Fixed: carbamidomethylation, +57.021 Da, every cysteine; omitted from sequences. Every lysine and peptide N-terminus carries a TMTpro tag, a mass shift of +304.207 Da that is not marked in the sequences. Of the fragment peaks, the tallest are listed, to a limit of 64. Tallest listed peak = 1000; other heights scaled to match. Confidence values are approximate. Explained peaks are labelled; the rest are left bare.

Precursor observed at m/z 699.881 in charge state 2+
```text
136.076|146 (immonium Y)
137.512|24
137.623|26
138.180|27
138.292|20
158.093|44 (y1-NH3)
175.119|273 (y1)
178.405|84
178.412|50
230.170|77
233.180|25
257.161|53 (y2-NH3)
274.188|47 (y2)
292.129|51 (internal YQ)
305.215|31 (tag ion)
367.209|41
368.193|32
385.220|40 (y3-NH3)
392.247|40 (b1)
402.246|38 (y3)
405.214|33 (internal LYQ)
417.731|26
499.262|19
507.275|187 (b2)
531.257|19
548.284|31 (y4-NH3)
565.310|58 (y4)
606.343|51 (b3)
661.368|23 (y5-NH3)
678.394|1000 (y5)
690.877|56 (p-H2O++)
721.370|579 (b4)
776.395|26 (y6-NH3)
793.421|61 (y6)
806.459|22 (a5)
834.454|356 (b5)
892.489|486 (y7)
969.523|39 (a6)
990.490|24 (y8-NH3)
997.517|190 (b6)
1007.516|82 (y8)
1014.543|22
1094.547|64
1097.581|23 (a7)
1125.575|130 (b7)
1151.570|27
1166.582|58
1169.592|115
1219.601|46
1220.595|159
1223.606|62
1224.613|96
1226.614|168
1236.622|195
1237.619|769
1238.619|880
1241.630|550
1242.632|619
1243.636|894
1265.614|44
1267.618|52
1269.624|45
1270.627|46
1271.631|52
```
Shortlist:
1. SDVDLYQVR (0.99)
Mods: only the fixed ones; Molecular formula: C55[13C]7H100N14[15N]2O20; Explained intensity: 44%; Bonds covered: 8 of 8; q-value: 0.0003; Species: Homo sapiens; Neutral mass: 1397.747 Da; Residues whose order the peaks leave open: none

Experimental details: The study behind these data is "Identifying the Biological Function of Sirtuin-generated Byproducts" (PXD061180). Sample organism: Homo sapiens. Recorded for this sample: strain: HCT116; material: cell lysate; extract: soluble fraction after 48-58 °C heat gradient; multiplexed treatments: water control, O-acetyl-ADP-ribose, ADP-ribose, nicotinamide, NAD, AMP (1 mM each). Enzyme: trypsin. Precursors were fragmented using HCD; instrument: Orbitrap Fusion Lumos.